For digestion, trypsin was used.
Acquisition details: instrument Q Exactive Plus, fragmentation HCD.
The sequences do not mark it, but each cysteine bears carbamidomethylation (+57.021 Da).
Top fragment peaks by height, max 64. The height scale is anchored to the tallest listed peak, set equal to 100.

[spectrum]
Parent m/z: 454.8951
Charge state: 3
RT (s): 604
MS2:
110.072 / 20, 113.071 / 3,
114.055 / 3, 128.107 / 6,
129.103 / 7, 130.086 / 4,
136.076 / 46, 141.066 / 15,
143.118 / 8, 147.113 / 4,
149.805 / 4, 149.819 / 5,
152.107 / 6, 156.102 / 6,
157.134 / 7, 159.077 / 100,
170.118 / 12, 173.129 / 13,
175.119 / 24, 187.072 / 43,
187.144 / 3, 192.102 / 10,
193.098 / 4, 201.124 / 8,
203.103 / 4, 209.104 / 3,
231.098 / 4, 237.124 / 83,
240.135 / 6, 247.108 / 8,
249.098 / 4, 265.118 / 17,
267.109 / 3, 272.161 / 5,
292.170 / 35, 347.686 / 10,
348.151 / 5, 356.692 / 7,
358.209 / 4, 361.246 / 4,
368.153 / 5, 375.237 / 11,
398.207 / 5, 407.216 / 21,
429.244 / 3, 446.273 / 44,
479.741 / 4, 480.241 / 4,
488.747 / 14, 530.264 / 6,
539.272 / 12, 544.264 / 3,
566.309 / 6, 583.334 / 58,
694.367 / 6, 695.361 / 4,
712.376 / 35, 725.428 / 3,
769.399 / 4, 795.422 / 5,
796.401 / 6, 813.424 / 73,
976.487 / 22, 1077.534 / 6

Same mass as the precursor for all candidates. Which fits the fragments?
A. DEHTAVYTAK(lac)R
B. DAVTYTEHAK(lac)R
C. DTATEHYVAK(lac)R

DAVTYTEHAK(lac)R, choice B.

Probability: 90%
Explained peaks: a2 159.08; internal-TY-CO 237.12; y6 813.42; y4 583.33; imm. Y 136.08; y3 446.27; b2 187.07; y5 712.38; y4 2+ 292.17; y1 175.12; y7 976.49; y6 2+ 407.22; imm. H 110.07; internal-TY 265.12; y7 2+ 488.75; internal-VT-CO 173.13; y8 2+ 539.27; y2 375.24; y5-H2O 2+ 347.69; internal-TY-H2O 247.11; internal-VT 201.12; y5 2+ 356.69; y8-H2O 2+ 530.26; y5-H2O 694.37; y8 1077.53; y4-NH3 566.31; y6-NH3 796.40; internal-AK(lac) 272.16; y6-H2O 2+ 398.21; internal-EH-H2O 249.10; y2-NH3 358.21; internal-TE 231.10; internal-TE-CO 203.10; y7-H2O 2+ isotope 480.24; y7-H2O 2+ 479.74; internal-EH 267.11; y3-NH3 429.24; internal-HA 209.10